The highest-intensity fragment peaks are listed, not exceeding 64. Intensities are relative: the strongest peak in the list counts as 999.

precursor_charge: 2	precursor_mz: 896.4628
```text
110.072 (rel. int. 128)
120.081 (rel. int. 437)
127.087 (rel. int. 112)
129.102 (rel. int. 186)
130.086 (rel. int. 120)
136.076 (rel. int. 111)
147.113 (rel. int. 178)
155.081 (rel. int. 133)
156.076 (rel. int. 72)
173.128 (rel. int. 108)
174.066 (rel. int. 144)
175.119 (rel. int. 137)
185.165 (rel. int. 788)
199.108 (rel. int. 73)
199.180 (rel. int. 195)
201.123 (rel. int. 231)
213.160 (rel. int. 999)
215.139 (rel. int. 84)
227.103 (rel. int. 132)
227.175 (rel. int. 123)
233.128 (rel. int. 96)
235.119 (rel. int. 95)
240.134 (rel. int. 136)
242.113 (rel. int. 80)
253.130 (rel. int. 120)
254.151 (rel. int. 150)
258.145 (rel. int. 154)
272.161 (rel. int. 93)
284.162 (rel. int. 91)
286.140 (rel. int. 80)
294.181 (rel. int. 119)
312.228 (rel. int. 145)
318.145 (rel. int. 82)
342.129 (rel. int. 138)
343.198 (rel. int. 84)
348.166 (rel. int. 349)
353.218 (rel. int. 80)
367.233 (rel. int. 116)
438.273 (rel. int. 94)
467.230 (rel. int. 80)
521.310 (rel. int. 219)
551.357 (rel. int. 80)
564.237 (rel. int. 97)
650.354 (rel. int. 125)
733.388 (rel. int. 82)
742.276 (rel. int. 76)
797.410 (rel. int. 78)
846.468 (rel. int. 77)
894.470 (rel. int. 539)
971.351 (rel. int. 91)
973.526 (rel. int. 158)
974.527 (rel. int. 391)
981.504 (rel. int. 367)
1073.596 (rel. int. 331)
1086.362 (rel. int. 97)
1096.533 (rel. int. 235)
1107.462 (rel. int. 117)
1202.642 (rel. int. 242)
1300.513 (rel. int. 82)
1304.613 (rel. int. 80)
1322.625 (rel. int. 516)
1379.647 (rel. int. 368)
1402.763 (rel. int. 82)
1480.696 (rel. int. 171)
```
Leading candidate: VIVTGPEDSPFEGGLFK, 0.99
Calculated mass: 1790.9091 Da
Explained intensity: 59%
Protein: SFRICE_005406 (LOC118275175, A0A2H1W6K4)
Precursor neutral mass: 1790.911 Da
Cleavage: one end was not made by the enzyme
Order not fixed by the main ion series: V1-I2, P6-E7, P10-F11, G13-L15
Identified fragments: 147.11 is y1, 294.18 is y2, 521.31 is y5, 650.35 is y6, 894.47 is y8, 981.50 is y9, 1096.53 is y10, 1322.63 is y12, 1379.65 is y13, 1480.70 is y14, 213.16 is b2, 312.23 is b3, 129.10 is y1-H2O, 130.09 is y1-NH3, 1304.61 is y12-H2O, 185.17 is a2, 127.09 is int. GP-CO, 155.08 is int. GP, 173.13 is int. VT-CO, 199.11 is int. PE-CO, 201.12 is int. VT, 227.10 is int. PE, 240.13 is int. VTG-H2O, 258.15 is int. VTG, 342.13 is int. PED, 120.08 is F immonium

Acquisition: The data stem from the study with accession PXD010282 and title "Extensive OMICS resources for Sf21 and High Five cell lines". The study covers Spodoptera frugiperda and Trichoplusia ni. Recorded for this sample: strain: Sf21; material: cells; extract: tryptic peptides, high pH reversed-phase prefractionated; method: MaxQuant Andromeda peak list, HCD FTMS. Proteins were digested with trypsin. Fragments with a clear isotope pattern were recalculated as singly charged ions.